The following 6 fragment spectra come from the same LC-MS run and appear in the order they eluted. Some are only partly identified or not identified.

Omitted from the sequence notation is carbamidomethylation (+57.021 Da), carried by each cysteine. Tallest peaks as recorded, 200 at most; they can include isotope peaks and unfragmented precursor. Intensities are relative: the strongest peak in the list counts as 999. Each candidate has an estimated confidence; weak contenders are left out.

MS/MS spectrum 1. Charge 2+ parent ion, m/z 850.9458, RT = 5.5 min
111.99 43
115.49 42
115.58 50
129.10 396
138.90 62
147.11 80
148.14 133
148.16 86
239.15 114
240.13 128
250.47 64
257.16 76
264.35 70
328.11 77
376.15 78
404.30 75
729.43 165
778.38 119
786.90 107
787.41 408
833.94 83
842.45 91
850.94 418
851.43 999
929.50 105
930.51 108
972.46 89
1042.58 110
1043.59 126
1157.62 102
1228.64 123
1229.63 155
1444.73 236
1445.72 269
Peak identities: 129.10 [y1-18]; 147.11 [y1]; 239.15 [b2-18]; 240.13 [b2-17]; 257.16 [b2]; 729.43 [y6]; 778.38 [y14-17^2]; 786.90 [y14^2]; 842.45 [prec-17^2]; 850.94 [prec^2]; 929.50 [y8]; 930.51 [y8 M+1]; 972.46 [b9]; 1042.58 [y9]; 1157.62 [y10]; 1228.64 [y11]; 1229.63 [b11]; 1444.73 [y13]
Proposed peptide: KQSEADLAETRPDLK, 98%

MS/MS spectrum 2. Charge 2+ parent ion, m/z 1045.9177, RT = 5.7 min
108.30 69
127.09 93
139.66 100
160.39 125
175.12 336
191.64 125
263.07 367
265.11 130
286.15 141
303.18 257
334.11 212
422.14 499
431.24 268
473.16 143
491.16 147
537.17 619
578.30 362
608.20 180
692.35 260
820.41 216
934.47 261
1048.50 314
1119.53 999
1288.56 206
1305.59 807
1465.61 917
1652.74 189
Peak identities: 175.12 [y1]; 263.07 [int M[Oxidation]D]; 265.11 [a2]; 286.15 [y2-17]; 303.18 [y2]; 334.11 [int M[Oxidation]DA]; 422.14 [b3-18]; 431.24 [y3]; 537.17 [b4-18]; 578.30 [y4]; 608.20 [b5-18]; 692.35 [y5]; 820.41 [y6]; 1048.50 [y8]; 1119.53 [y9]; 1288.56 [y11-17]; 1305.59 [y11]; 1465.61 [y12]
Proposed peptide: EYM[Oxidation]DACGEANNQNFQQR, 99%

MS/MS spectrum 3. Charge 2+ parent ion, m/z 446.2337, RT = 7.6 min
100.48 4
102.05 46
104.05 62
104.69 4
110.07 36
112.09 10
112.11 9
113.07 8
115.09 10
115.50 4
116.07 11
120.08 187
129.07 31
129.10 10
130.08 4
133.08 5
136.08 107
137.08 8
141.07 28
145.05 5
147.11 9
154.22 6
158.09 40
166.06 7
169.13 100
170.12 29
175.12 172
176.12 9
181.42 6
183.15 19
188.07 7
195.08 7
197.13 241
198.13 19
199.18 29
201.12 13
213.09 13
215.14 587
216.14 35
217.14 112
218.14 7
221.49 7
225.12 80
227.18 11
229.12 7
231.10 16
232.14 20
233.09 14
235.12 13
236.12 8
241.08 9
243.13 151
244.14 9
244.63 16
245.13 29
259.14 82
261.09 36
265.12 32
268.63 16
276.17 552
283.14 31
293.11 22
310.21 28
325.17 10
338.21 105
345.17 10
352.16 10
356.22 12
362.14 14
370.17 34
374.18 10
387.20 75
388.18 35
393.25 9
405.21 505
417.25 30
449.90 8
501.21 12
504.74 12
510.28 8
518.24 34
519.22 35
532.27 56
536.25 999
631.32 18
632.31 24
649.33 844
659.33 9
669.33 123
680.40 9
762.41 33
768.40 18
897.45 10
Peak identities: 102.05 [a1]; 104.05 [immonium M]; 112.09 [immonium R-17]; 158.09 [y1-17]; 175.12 [y1]; 176.12 [y1 M+1]; 199.18 [int LL-28]; 213.09 [int ET-18]; 215.14 [a2]; 216.14 [a2 M+1]; 217.14 [int LM-28]; 218.14 [int LM-28 M+1]; 225.12 [b2-18]; 227.18 [int LL]; 231.10 [int ET]; 233.09 [int ME-28]; 243.13 [b2]; 244.14 [b2 M+1]; 245.13 [int LM]; 259.14 [y2-17]; 261.09 [int ME]; 268.63 [y4^2]; 276.17 [y2]; 325.17 [y5^2]; 338.21 [b3-18]; 356.22 [b3]; 362.14 [int MET]; 374.18 [int LME]; 387.20 [y3-18]; 388.18 [y3-17]; 405.21 [y3]; 518.24 [y4-18]; 519.22 [y4-17]; 536.25 [y4]; 631.32 [y5-18]; 632.31 [y5-17]; 649.33 [y5]; 762.41 [y6]
Proposed peptide: ELLMETR, 99%

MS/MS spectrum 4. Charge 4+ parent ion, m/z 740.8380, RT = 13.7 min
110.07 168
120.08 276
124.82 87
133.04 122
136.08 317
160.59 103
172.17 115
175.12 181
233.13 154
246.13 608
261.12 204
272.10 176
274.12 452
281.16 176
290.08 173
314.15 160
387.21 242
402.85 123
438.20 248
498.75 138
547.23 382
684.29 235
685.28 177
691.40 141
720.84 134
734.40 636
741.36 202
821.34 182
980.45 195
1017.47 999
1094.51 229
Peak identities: 110.07 [immonium H]; 120.08 [immonium F]; 133.04 [a1]; 136.08 [immonium Y]; 175.12 [y1]; 233.13 [int YP-28]; 246.13 [a2]; 261.12 [int YP]; 274.12 [b2]; 290.08 [int EC]; 387.21 [b3]; 438.20 [int PPDQ]; 547.23 [y4]; 684.29 [y5]; 821.34 [y6]; 1017.47 [y8]
Proposed peptide: CILFPPDQFECLYPYPVHHPCDR, 90%

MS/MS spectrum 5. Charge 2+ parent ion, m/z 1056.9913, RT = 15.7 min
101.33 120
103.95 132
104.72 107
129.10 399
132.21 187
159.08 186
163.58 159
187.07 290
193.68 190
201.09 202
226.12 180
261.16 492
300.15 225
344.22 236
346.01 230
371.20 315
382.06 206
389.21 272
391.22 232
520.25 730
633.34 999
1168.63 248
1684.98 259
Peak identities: 129.10 [y1-18]; 159.08 [a2]; 187.07 [b2]; 261.16 [y2]; 300.15 [b3]; 371.20 [y3-18]; 389.21 [y3]; 520.25 [y4]; 633.34 [y5]
Proposed peptide: DAIENNMDFM[Oxidation]GLIIMQNK, 55% / DAIENNM[Oxidation]DFMGLIIMQNK, 35%

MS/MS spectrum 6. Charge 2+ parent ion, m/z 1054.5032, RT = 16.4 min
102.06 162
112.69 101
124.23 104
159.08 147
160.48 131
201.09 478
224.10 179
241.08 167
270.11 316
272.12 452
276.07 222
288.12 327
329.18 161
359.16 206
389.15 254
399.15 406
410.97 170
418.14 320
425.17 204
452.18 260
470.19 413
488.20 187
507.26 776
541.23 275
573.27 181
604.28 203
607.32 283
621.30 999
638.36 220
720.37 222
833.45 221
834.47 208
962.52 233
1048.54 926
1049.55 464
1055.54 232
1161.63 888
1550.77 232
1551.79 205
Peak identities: 102.06 [a1]; 159.08 [int SA]; 201.09 [int AE]; 270.11 [b3-18]; 272.12 [int AEA]; 276.07 [int CD]; 288.12 [b3]; 329.18 [int LSQ]; 359.16 [int SAEA]; 399.15 [b4-18]; 418.14 [int AACD]; 470.19 [b5-18]; 488.20 [b5]; 507.26 [y4]; 541.23 [b6-18]; 604.28 [y5-17]; 621.30 [y5]; 720.37 [y6]; 833.45 [y7]; 1048.54 [y9]; 1161.63 [y10]
Proposed peptide: ESAEAACDILSQLVNCSLK, 90%

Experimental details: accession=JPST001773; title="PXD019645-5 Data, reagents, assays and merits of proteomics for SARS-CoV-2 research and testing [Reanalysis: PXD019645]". The peptides result from digestion with trypsin. The data come from Orbitrap Fusion Lumos.